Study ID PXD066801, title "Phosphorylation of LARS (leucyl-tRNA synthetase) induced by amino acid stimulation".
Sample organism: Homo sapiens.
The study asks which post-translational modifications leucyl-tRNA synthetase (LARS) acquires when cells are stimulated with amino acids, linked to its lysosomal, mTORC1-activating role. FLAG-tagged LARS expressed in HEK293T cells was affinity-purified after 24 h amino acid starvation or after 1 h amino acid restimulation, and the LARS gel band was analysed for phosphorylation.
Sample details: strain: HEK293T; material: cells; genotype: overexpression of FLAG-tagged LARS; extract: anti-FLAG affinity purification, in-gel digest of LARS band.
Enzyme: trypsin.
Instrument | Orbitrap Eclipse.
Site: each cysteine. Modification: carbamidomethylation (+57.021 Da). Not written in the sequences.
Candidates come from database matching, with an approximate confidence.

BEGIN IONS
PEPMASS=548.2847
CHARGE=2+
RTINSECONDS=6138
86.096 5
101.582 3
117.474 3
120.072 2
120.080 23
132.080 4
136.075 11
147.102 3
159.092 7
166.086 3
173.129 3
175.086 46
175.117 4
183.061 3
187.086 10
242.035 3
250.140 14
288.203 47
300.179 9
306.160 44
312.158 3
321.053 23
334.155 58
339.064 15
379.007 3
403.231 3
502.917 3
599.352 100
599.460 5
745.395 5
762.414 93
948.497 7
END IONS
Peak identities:
y1 175.117
y2 288.203
y3 403.231
y5 599.352
y5++ 300.179
y6 762.414
y7 948.497
b2 334.155
y6-NH3 745.395
a2 306.160
internal PVD 312.158
immonium L/I 86.096
immonium F 120.080
immonium Y 136.075
immonium W 159.092
Possible peptides:
1. FWYPVDLR [firm, 99%]
Elemental formula: C55H74N12O12
Calculated monoisotopic mass: 1094.5549 Da
Precursor error: -0.1 ppm
Cleavages seen: 6 of 7